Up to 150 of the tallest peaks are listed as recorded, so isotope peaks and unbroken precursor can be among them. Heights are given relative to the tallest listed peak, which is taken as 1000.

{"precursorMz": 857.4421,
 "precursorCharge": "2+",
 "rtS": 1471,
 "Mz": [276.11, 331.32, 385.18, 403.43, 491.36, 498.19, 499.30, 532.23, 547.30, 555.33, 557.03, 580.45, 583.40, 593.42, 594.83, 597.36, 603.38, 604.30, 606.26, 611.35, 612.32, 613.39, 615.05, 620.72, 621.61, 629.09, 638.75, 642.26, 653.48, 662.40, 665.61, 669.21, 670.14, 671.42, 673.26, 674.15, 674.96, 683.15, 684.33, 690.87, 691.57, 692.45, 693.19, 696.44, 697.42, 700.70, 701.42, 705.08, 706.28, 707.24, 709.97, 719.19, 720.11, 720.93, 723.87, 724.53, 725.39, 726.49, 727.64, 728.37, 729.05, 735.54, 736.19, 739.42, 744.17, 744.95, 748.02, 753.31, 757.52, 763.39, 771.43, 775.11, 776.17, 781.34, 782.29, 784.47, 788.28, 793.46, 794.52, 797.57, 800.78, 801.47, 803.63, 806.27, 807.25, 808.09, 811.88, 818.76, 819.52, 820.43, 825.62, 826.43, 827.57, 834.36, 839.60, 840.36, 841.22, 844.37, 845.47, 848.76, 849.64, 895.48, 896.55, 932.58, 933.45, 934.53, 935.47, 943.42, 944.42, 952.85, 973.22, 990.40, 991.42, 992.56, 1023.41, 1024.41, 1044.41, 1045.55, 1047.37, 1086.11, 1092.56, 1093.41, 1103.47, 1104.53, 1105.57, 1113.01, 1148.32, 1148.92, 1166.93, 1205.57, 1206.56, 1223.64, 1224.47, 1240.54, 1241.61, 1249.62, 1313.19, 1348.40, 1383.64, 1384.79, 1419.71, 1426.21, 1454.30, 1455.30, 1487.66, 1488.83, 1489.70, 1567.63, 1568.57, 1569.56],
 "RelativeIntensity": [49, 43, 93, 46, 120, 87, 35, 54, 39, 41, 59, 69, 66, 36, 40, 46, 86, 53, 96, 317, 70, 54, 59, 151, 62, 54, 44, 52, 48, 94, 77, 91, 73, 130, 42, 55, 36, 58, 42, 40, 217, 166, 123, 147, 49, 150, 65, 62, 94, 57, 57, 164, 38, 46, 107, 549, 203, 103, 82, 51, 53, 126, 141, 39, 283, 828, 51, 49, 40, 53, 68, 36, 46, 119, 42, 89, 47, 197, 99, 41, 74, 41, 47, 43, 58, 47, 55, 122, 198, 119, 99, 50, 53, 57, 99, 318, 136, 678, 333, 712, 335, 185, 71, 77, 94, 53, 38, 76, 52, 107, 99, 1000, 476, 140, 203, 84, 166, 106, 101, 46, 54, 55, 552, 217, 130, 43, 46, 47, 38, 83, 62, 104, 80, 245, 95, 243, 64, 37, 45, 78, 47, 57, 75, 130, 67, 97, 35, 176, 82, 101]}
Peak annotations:
* 331.32 = y3
* 491.36 = y4
* 819.52 = y8
* 933.45 = y9
* 990.40 = y10
* 1103.47 = y11
* 1240.54 = y12
* 620.72 = y12++
* 1487.66 = y14
* 611.35 = b5
* 724.53 = b6
* 781.34 = b7
* 895.48 = b8
* 1023.41 = b10
* 1223.64 = b12
* 1567.63 = b15
* 784.47 = b15++
* 706.28 = b6-H2O
* 763.39 = b7-H2O
* 1092.56 = b11-H2O
* 1093.41 = b11-NH3
* 1205.57 = b12-H2O
* 696.44 = a6
* 753.31 = a7
* 848.76 = precursor-H2O++
* 612.32 = b5 iso1
* 725.39 = b6 iso1
* 782.29 = b7 iso1
* 820.43 = y8 iso1
* 896.55 = b8 iso1
* 991.42 = y10 iso1
* 1024.41 = b10 iso1
* 1104.53 = y11 iso1
* 1224.47 = b12 iso1
* 1241.61 = y12 iso1
* 1568.57 = b15 iso1
Peptide candidates: {"LISC[+57.0215]HLGNGASLC[+57.0215]AIK": "very high"}
Modified residues: carbamidomethylation on C4 and carbamidomethylation on C13 | Molecular formula: C72H124N22O22S2 | Monoisotopic mass: 1712.8702 Da | Mass error: -0.3 ppm | Share of listed intensity explained: 39% | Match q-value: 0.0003 | Source protein: Acetate kinase (ackA, A0ABY6HA57) | Position in protein: 204-219 | Neutral mass: 1712.870 Da | Stretches of unproven order: S3-C4, G9-A10, S11-L12, A14-I15

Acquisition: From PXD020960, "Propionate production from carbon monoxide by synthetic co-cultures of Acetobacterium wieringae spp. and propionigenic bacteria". Species listed for the study: Acetobacterium wieringae and Anaerotignum neopropionicum DSM 3847. Cell pellets lysed in SDS buffer with sonication; 60 µg protein run shortly on SDS-PAGE, lane cut into four slices, reduced, alkylated, in-gel trypsin digested, C18 cleanup; nanoLC C18 reversed phase, LTQ-Orbitrap XL positive mode, data-dependent CID MS/MS, label-free quantitation. Recorded for this sample: strain: Acetobacterium wieringae strain JM + Anaerotignum neopropionicum DSM 3847; material: cell pellet; treatment: carbon monoxide with 20 mM acetate; medium: basal medium with 1 mM formate, 0.1 g/L yeast extract, 20 mM acetate, CO/N2/CO2 (50:30:20) headspace; time: day 4; extract: SDS lysate, in-gel trypsin digest; fraction: gel slice 1. Enzyme used for proteolysis: trypsin. Fragmented by CID. Expect fragment mass errors of up to 0.5 m/z.